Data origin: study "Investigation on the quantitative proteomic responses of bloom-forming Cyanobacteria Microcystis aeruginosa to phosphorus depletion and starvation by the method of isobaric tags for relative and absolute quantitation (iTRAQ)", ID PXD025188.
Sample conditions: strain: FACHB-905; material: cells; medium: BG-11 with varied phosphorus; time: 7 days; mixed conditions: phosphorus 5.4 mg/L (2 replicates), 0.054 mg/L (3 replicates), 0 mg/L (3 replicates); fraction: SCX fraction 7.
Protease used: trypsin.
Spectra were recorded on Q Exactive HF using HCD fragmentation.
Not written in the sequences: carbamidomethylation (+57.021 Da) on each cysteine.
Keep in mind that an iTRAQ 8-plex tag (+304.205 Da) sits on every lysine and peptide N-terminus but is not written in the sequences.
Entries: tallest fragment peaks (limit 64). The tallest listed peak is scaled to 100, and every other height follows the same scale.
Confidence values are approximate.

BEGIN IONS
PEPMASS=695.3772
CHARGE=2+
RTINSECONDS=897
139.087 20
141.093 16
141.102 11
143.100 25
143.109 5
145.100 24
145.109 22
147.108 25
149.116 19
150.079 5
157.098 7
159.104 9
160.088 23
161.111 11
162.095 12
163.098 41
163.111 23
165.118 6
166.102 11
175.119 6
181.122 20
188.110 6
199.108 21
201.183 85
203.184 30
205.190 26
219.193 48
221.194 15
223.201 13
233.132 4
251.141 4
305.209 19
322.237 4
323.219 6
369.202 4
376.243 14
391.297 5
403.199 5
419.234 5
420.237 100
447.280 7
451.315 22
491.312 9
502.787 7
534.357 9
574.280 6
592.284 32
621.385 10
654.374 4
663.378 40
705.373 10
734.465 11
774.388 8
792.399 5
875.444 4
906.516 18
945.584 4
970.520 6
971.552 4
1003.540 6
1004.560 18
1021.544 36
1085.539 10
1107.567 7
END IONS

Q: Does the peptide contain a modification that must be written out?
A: Modified: yes (deamidation on N1 and oxidation on M6).

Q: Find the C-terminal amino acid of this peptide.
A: The residue is lysine (K).

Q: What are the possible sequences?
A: N[+0.9840]GDISM[+15.9949]K
Reliability: 99%

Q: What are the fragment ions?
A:
m/z 420.237: b1
m/z 663.378: precursor-64^2
m/z 592.284: b3
m/z 451.315: y1
m/z 305.209: tag ion
m/z 906.516: y6-64
m/z 734.465: y4-64
m/z 705.373: b4
m/z 621.385: y3-64
m/z 774.388: b5-18
m/z 970.520: y6
m/z 792.399: b5

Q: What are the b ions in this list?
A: b1, b3, b4 and b5.